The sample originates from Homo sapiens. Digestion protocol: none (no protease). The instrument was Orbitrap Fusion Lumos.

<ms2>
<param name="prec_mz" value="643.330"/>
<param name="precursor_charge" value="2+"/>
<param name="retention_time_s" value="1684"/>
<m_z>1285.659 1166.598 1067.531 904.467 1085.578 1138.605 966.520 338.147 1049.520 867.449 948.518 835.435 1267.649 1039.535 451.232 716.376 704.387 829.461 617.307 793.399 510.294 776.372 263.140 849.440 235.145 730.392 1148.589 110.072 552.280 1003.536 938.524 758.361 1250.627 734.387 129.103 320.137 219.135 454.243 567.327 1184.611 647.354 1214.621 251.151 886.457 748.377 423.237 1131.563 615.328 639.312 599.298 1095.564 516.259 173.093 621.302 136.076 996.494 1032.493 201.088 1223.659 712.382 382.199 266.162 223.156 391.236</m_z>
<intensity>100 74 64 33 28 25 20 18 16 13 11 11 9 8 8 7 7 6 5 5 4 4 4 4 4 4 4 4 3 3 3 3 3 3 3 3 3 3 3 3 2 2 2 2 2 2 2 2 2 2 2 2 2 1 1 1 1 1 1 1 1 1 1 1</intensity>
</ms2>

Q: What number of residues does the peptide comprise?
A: Residue count: 11.

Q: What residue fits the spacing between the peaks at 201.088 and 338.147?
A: That is a gap of 137.059, so it matches histidine (H) (residue mass 137.059).

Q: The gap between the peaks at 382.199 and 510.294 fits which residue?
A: The match is lysine (K): gap 128.095, residue mass 128.095.

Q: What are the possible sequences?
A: AEHLTSHKYVT
ID confidence: 0.99
Next best: n/a

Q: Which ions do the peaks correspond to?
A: {"imm(H)": 110.072, "imm(Y)": 136.076, "a2": 173.093, "b2": 201.088, "y2": 219.135, "int. HL-CO": 223.156, "int. YV-CO": 235.145, "int. HL": 251.151, "int. YV": 263.140, "int. HK": 266.162, "b3-H2O": 320.137, "b3": 338.147, "y3": 382.199, "int. KYV": 391.236, "a4": 423.237, "b4": 451.232, "int. TSHK": 454.243, "y4": 510.294, "int. SHKY": 516.259, "b5": 552.280, "y10-NH3++": 599.298, "b6-H2O": 621.302, "b6": 639.312, "y5": 647.354, "y6-H2O": 716.376, "y6": 734.387, "a7": 748.377, "b7-H2O": 758.361, "b7": 776.372, "y7": 835.435, "b8-H2O": 886.457, "b8": 904.467, "y8": 948.518, "a9": 1039.535, "b9-H2O": 1049.520, "b9": 1067.531, "y9": 1085.578, "a10": 1138.605, "b10-H2O": 1148.589, "b10": 1166.598, "y10": 1214.621, "prec": 1285.659}

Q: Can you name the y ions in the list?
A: y2, y3, y4, y5, y6, y7, y8, y9 and y10.